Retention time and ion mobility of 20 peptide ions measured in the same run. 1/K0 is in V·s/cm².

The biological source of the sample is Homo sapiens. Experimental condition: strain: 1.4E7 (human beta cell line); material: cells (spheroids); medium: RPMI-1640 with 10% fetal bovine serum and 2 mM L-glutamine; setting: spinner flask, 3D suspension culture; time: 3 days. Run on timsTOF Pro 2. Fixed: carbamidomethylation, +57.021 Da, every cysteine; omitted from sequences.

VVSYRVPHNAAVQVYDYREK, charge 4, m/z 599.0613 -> 1/K0 0.880, RT 20.0 min
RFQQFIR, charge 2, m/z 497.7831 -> 1/K0 0.833, RT 16.1 min
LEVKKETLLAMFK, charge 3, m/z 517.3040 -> 1/K0 0.783, RT 32.7 min
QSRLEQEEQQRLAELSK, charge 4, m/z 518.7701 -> 1/K0 0.813, RT 21.7 min
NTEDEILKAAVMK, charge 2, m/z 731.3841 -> 1/K0 1.008, RT 29.5 min
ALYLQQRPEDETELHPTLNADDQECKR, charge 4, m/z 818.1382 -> 1/K0 0.993, RT 21.9 min
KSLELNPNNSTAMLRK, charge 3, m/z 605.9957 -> 1/K0 0.881, RT 18.1 min
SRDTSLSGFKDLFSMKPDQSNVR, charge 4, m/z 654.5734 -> 1/K0 0.918, RT 32.3 min
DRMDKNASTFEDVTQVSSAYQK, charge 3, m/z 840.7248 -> 1/K0 0.934, RT 24.3 min
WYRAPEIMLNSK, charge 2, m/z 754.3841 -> 1/K0 1.016, RT 27.4 min
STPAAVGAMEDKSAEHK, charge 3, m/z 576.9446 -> 1/K0 0.838, RT 10.7 min
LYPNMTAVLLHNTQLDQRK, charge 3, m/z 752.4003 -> 1/K0 0.967, RT 33.3 min
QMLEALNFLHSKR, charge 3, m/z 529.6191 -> 1/K0 0.814, RT 31.8 min
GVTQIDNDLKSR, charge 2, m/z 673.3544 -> 1/K0 0.970, RT 14.2 min
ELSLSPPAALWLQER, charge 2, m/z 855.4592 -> 1/K0 1.077, RT 41.2 min
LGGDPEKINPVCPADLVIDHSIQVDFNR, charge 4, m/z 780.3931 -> 1/K0 0.963, RT 37.6 min
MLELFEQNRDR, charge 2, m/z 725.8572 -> 1/K0 1.016, RT 27.3 min
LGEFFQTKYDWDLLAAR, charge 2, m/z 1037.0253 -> 1/K0 1.216, RT 40.2 min
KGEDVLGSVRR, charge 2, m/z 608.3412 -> 1/K0 0.912, RT 10.9 min
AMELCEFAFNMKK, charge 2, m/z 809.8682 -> 1/K0 1.065, RT 33.6 min